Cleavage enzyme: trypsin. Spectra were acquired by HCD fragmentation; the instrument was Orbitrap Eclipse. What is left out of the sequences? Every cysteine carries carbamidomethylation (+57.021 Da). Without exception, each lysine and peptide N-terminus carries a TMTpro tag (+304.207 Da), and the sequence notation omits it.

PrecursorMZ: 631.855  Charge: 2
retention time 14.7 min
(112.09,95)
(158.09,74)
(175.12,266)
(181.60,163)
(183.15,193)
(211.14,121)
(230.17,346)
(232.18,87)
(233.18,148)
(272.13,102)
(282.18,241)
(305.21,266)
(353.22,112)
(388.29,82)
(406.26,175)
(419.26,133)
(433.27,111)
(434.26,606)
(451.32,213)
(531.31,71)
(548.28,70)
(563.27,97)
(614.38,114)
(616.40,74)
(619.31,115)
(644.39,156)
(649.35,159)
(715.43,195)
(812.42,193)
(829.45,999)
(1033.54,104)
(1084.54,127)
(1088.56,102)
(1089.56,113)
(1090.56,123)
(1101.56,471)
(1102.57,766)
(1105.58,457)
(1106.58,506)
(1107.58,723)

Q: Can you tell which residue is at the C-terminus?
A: Arginine [R].

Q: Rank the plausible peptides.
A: EPIAASTNR
Reliability: confident

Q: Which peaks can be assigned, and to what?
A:
R-NH3 immonium: 112.09
y1-NH3+: 158.09
y1+: 175.12
y2-NH3+: 272.13
internal PIA: 282.18
tag ion: 305.21
internal PIAA: 353.22
a1+: 406.26
b1+: 434.26
b2+: 531.31
y5+: 548.28
a3+: 616.40
y6+: 619.31
b3+: 644.39
b4+: 715.43
y8-NH3+: 812.42
y8+: 829.45